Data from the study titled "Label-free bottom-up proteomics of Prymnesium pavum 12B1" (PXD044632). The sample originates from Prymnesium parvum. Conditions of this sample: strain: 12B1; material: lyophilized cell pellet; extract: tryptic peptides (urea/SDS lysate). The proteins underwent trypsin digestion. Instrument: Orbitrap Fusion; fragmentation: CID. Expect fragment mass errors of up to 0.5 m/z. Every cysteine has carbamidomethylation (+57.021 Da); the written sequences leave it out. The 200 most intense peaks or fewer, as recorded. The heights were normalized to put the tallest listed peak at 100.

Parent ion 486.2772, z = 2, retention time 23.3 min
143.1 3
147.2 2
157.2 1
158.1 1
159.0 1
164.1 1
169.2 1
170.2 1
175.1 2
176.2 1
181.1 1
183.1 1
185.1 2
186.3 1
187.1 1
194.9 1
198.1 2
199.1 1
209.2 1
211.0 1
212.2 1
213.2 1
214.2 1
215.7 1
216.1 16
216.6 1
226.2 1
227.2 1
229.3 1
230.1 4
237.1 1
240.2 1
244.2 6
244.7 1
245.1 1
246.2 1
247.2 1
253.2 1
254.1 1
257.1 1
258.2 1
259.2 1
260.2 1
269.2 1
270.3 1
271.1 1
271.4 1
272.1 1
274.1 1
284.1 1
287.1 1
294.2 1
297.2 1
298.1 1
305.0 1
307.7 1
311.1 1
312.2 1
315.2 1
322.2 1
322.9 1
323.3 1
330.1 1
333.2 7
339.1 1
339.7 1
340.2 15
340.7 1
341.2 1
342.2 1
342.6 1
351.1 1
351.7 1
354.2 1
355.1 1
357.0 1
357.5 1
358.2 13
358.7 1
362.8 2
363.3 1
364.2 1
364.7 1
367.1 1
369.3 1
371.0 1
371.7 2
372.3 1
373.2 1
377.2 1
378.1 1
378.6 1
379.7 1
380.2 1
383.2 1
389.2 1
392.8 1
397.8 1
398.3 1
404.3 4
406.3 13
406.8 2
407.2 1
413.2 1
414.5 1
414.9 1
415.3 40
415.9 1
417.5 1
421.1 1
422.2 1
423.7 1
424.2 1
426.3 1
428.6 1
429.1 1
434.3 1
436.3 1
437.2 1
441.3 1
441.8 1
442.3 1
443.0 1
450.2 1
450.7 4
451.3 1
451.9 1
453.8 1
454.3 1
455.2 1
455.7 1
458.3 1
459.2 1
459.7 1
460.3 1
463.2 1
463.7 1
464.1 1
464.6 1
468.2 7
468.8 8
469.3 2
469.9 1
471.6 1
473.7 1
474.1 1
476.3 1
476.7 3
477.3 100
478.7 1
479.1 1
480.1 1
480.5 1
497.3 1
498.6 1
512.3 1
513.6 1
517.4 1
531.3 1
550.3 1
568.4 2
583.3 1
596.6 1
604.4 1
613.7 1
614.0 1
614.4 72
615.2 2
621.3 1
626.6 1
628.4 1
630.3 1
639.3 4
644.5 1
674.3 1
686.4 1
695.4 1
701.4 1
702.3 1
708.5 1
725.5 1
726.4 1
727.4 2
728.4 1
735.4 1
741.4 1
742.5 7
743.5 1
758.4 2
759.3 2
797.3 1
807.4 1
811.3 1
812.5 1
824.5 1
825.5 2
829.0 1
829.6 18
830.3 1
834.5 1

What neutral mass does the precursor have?
970.540 Da, which is the difference m/z − 1.00728 multiplied by 2.

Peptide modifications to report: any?
No, there is none to report.

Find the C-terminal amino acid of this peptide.
That is lysine (K).

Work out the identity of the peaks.
477.3 = precursor-H2O^2 | 614.4 = y6 | 415.3 = y8^2 | 829.6 = y8 | 340.2 = b4-H2O | 358.2 = b4 | 406.3 = y8-H2O^2 | 333.2 = y3 | 742.5 = y7 | 404.3 = y4 | 230.1 = b3 | 639.3 = b7 | 450.7 = y9^2 | 143.1 = b2 | 568.4 = b6 | 825.5 = b9 | 615.2 = y6 M+1 | 743.5 = y7 M+1

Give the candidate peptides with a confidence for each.
1. AASQPIASVK, probability 0.99

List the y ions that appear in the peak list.
y3, y4, y6, y7, y8 and y9.